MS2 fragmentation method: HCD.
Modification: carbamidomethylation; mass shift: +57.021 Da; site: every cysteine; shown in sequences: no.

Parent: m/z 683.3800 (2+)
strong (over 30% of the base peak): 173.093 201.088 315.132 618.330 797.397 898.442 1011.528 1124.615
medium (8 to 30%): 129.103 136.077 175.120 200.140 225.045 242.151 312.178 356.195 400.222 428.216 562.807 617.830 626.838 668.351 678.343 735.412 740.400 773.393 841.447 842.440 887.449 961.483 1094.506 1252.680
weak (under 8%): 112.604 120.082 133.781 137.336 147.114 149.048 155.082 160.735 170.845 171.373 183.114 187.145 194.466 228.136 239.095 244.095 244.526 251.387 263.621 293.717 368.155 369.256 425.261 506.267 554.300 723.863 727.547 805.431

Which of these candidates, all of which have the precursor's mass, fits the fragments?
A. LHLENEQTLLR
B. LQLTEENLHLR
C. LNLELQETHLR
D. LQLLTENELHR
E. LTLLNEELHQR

LQLLTENELHR, candidate D. Ion matches (b and y): 3 for A, 9 for B, 5 for C, 14 for D and 3 for E.

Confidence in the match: confident
Assignments: y7 (898.442), y8 (1011.528), y9 (1124.615), y10-NH3++ (618.330), y6 (797.397), y10-H2O++ (617.830), y5 (668.351), y1 (175.120), y10++ (626.838), y2 (312.178), b2 (242.151), y10 (1252.680), y9++ (562.807), y3 (425.261), y8++ (506.267), y4 (554.300), internal-EN (244.095)